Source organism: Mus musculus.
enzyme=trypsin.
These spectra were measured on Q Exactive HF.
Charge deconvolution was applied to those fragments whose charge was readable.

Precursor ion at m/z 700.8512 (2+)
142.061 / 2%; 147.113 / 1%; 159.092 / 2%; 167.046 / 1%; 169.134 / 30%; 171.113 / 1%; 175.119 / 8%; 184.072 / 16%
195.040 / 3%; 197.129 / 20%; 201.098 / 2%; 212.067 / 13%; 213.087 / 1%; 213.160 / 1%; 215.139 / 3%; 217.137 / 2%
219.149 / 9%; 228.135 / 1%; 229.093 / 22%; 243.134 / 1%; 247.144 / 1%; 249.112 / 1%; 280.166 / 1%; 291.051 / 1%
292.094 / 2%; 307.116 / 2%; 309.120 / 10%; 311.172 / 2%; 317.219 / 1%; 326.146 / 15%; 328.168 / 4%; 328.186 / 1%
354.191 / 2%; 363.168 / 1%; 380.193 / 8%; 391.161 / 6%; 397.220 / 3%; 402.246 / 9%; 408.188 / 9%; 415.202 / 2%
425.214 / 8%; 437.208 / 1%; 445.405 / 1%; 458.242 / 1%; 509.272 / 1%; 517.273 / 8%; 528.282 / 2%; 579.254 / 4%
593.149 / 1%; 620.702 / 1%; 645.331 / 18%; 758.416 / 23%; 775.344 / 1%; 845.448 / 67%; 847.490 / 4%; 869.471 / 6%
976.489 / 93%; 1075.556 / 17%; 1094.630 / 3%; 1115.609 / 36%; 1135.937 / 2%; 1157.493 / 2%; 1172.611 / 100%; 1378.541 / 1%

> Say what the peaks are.
175.119	y1 +R
402.246	y3 +QV
517.273	y4 +D
645.331	y5 +Q
758.416	y6 +L
845.448	y7 +S
976.489	y8 +M
1075.556	y9 +V
1172.611	y10 +P
229.093	b2 +NN
326.146	b3 +P
425.214	b4 +V
212.067	b2-17
309.120	b3-17
408.188	b4-17
201.098	a2
397.220	a4
169.134	int(PV-28)
197.129	int(PV)
228.135	int(QV)
311.172	int(NPV)
328.168	int(PVM)
415.202	int(PVMS)
528.282	int(PVMSL)

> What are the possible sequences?
NNPVMSLQDQVR, probability 99%

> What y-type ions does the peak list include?
y1, y3, y4, y5, y6, y7, y8, y9 and y10.

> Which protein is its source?
Heparan sulfate 2-O-sulfotransferase 1 (Hs2st1, Q8R3H7), residues 112 to 123.